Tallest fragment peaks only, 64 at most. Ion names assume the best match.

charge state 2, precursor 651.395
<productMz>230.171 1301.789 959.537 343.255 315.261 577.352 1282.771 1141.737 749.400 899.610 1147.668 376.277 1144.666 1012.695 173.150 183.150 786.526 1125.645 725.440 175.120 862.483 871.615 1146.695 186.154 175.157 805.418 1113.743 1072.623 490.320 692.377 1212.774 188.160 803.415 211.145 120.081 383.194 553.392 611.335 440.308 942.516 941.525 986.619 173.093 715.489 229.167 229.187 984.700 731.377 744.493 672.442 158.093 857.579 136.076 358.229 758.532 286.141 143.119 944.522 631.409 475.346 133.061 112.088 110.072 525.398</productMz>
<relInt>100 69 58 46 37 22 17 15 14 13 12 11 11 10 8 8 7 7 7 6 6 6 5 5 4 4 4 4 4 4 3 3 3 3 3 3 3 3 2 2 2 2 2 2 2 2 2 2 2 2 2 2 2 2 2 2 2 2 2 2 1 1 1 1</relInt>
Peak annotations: 376.28 [y1], 490.32 [y2], 577.35 [y3], 692.38 [y4], 749.40 [y5], 862.48 [y6], 959.54 [y7], 343.26 [b1], 440.31 [b2], 553.39 [b3], 725.44 [b5], 941.53 [y7-H2O], 942.52 [y7-NH3], 315.26 [a1], 525.40 [a3], 1301.79 [p], 286.14 [int(LGD)], 383.19 [int(PLGD)], 230.17 [whole tag]
Putative IDs:
- [TMT6plex]-LPLGDSNK[TMT6plex]	0.99
Modifications: a TMT 6/10/11-plex tag on the N-terminus and a TMT 6/10/11-plex tag on K8; Formula: C52[13C]8H102N12[15N]2O17; Calculated monoisotopic mass: 1300.7756 Da; Explained intensity: 66%; Protein's organism: Cupriavidus necator

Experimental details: The sample derives from Cupriavidus necator H16. Recorded for this sample: strain: H16; material: cells. The proteins had been digested by trypsin. These spectra were measured on Q Exactive. Fragment peaks have been charge-reduced to 1+ wherever their charge could be determined.